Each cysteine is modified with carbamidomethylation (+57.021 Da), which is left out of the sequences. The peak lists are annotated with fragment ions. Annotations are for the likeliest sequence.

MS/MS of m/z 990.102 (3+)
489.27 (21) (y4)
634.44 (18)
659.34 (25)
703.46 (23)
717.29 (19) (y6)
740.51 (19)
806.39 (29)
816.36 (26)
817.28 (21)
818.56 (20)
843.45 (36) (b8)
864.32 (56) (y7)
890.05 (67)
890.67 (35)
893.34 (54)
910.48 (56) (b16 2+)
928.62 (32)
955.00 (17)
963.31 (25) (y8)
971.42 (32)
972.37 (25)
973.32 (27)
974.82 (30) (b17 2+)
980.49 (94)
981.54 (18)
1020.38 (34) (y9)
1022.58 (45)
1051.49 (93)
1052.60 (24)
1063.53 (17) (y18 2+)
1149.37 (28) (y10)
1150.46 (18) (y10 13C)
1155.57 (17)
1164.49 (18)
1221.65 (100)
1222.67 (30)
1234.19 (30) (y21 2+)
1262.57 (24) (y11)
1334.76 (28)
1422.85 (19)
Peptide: DSGQNDLIDEDTR[Deamidated]DMLEGVM[Oxidation]DIADQR
Estimated probability: 0.40

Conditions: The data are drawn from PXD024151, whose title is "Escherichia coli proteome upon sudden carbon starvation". Species: Escherichia coli. The sample: material: cells. The sample was digested using trypsin. Which instrument and fragmentation? LTQ Orbitrap Elite and CID. The fragment scans are low resolution (about ±0.5 m/z).